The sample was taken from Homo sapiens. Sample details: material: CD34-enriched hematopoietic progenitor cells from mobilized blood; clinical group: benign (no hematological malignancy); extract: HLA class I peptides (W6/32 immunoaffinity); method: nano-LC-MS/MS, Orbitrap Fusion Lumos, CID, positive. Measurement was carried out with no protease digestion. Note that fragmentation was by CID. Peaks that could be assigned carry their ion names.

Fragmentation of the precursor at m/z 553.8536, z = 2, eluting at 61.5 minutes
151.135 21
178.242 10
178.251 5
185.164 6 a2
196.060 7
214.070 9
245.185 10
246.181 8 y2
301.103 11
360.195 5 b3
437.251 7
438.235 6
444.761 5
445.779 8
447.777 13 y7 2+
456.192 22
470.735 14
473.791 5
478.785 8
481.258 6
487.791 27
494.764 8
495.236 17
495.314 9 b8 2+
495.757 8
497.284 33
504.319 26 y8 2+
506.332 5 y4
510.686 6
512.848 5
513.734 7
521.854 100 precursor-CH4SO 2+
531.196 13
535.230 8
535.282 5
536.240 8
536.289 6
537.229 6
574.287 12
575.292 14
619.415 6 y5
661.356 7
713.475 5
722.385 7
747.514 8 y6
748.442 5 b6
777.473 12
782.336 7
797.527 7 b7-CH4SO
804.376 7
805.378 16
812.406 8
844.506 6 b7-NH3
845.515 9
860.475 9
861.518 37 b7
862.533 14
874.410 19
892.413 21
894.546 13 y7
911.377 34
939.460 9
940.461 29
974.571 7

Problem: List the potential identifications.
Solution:
- VLM[Oxidation]KLFIKV (0.99)

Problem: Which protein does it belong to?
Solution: HEAT repeat-containing protein 1 (HEATR1, Q9H583), residues 847 to 855.

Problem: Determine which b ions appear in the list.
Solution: b3, b6, b7 and b8.

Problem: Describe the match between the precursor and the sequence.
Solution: A theoretical m/z of 553.8539 puts the error at -0.6 ppm.

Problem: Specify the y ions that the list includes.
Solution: y2, y4, y5, y6, y7 and y8.